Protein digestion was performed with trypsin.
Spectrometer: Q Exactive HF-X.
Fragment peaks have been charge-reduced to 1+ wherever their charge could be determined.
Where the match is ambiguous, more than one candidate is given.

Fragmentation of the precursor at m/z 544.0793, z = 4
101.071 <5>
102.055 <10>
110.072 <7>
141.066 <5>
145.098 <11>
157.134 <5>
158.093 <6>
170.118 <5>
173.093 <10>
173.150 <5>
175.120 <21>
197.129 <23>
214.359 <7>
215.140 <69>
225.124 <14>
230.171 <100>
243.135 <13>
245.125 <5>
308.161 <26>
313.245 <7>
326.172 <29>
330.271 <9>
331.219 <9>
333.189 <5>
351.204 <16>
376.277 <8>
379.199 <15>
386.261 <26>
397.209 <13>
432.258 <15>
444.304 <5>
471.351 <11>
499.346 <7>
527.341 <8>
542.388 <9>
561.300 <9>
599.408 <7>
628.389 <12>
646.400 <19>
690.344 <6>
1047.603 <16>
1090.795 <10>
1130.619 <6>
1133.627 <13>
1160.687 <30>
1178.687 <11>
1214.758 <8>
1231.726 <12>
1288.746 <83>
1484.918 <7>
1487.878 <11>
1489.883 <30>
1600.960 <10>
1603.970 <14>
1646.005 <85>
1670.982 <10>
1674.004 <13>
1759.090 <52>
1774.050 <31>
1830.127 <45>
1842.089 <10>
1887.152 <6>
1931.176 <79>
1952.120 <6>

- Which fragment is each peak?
  m/z 175.120: y1
m/z 333.189: y3
m/z 432.258: y4
m/z 561.300: y5
m/z 690.344: y6
m/z 1047.603: y7
m/z 1160.687: y8
m/z 1231.726: y9
m/z 1288.746: y10
m/z 1646.005: y11
m/z 1759.090: y12
m/z 1830.127: y13
m/z 1931.176: y14
m/z 243.135: b2
m/z 158.093: y1-17
m/z 245.125: y2-17
m/z 225.124: b2-18
m/z 326.172: b3-18
m/z 397.209: b4-18
m/z 102.055: a1
m/z 215.140: a2
m/z 145.098: internal TA-28
m/z 173.093: internal TA
m/z 471.351: internal LK(+229.16)
m/z 542.388: internal ALK(+229.16)
m/z 599.408: internal ALK(+229.16)G
m/z 230.171: tag ion

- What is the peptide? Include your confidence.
  ELTALK(+229.16)GALK(+229.16)EEVASR
Probability: 99%

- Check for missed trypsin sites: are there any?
  Cleavage was missed after K6 and K10, for a total of 2.

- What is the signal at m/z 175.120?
  m/z 175.120 is labelled y1, which refers to the last residue (R), charge 1+.